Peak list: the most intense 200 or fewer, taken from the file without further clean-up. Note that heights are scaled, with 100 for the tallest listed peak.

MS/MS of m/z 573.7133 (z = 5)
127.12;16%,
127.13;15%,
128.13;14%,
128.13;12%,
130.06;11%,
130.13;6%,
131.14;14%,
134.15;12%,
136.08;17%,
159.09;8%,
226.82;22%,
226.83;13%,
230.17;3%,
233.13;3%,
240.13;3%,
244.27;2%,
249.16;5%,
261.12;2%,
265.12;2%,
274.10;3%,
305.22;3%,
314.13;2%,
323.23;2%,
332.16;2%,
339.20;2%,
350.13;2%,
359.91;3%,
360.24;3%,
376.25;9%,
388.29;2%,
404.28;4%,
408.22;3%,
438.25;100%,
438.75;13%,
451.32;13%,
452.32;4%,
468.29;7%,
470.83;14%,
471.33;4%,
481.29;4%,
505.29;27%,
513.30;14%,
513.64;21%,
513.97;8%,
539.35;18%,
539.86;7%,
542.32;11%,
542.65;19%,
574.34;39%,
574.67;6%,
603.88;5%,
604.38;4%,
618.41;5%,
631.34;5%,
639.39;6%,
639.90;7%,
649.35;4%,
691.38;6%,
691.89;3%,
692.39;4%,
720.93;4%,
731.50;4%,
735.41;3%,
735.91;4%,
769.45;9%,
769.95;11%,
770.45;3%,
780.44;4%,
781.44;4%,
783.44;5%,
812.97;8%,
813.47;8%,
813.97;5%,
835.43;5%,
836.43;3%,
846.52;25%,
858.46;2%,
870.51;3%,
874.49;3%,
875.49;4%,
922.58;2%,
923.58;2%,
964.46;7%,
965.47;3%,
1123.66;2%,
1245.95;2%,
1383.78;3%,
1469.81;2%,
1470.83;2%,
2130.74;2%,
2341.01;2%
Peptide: (+304.21)-AEWSGEYISPYAEHGK(+304.21)K(+304.21) - confident, 99%
Molecular formula: C113[13C]21H201N25[15N]6O37; Calculated monoisotopic mass: 2863.5326 Da; Precursor error: -0.9 ppm; Backbone bonds with an ion: 13 of 16; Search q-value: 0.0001
Identified fragments:
| m/z | ion |
|---|---|
| 127.12 | reporter |
| 127.13 | reporter |
| 128.13 | reporter |
| 128.13 | reporter |
| 130.13 | reporter |
| 131.14 | reporter |
| 134.15 | reporter |
| 136.08 | imm Y |
| 159.09 | imm W |
| 274.10 | internal SGE |
| 305.22 | whole tag |
| 332.16 | internal PYA |
| 350.13 | internal GEY |
| 359.91 | y4+++ |
| 360.24 | y4+++ iso1 |
| 376.25 | b1 |
| 451.32 | y1 |
| 452.32 | y1 iso1 |
| 470.83 | y3++ |
| 471.33 | y3++ iso1 |
| 505.29 | b2 |
| 513.30 | y8+++ |
| 513.64 | y8+++ iso1 |
| 513.97 | y8+++ iso2 |
| 539.35 | y4++ |
| 539.86 | y4++ iso1 |
| 542.32 | y9+++ |
| 542.65 | y9+++ iso1 |
| 603.88 | y5++ |
| 604.38 | y5++ iso1 |
| 639.39 | y6++ |
| 639.90 | y6++ iso1 |
| 691.38 | b3 |
| 720.93 | y7++ |
| 769.45 | y8++ |
| 769.95 | y8++ iso1 |
| 770.45 | y8++ iso2 |
| 812.97 | y9++ |
| 813.47 | y9++ iso1 |
| 813.97 | y9++ iso2 |
| 835.43 | b5 |
| 836.43 | b5 iso1 |
| 964.46 | b6 |
| 965.47 | b6 iso1 |

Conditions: Digest: trypsin. The instrument used was Orbitrap Fusion Lumos.